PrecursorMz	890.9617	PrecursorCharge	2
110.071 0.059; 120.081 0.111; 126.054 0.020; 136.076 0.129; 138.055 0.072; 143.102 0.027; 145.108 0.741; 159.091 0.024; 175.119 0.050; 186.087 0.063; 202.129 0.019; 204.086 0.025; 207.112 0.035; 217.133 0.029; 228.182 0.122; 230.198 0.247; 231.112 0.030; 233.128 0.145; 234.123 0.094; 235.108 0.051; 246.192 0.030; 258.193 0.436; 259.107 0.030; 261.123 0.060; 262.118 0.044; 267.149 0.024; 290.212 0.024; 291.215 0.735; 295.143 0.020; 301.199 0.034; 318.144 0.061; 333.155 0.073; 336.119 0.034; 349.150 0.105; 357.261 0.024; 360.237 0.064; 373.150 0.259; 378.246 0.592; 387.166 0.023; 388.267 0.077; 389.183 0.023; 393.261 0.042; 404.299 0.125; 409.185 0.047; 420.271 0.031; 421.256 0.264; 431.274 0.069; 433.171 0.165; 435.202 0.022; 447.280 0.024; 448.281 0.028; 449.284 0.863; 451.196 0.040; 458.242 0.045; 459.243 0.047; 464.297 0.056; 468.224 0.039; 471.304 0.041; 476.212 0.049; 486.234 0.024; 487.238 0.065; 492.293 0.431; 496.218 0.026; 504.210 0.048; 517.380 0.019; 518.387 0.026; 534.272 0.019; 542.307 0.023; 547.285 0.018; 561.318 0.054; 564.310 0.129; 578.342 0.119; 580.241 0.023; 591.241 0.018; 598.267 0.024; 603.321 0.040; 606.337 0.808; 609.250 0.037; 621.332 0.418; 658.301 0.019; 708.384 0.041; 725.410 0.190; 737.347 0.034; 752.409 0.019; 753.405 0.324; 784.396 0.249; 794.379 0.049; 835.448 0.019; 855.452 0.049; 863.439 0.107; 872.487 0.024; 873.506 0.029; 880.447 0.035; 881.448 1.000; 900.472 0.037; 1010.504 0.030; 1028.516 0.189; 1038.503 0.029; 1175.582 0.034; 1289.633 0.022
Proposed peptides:
  (+144.10)-IYANFFPYGDASK(+144.10)	99%
Modifications: an iTRAQ 4-plex tag on the N-terminus and an iTRAQ 4-plex tag on K13 | Elemental formula: C80[13C]6H121N17[15N]2O22 | Error: +0.7 ppm | Intensity explained: 82% | Backbone bonds with an ion: 12 of 12 | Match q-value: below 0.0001 | Precursor neutral mass: 1779.909 Da | Residues the ladder does not order: none
Assignments:
291.215,y1
378.246,y2
449.284,y3
564.310,y4
621.332,y5
784.396,y6
881.448,y7
1028.516,y8
1175.582,y9
1289.633,y10
258.193,b1
421.256,b2
492.293,b3
606.337,b4
753.405,b5
900.472,b6
360.237,y2-H2O
431.274,y3-H2O
547.285,y4-NH3
603.321,y5-H2O
863.439,y7-H2O
1010.504,y8-H2O
230.198,a1
393.261,a2
464.297,a3
578.342,a4
725.410,a5
186.087,internal-AN
207.112,internal-YA-CO
233.128,internal-PY-CO
234.123,internal-NF-CO
235.108,internal-YA
261.123,internal-PY
262.118,internal-NF
267.149,internal-FF-CO
295.143,internal-FF
318.144,internal-PYG
333.155,internal-ANF
336.119,internal-YGD
349.150,internal-YAN
409.185,internal-NFF
433.171,internal-PYGD
496.218,internal-YANF
504.210,internal-PYGDA
591.241,internal-PYGDAS
120.081,Imm-F
136.076,Imm-Y
145.108,whole tag

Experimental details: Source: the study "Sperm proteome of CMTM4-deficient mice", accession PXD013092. In terms of species, the sample is from Mus musculus. Sample details: material: sperm; itraq mix: Cmtm4 knockout and wild type. The digest was prepared with trypsin. Mass spectrometer used: Q Exactive.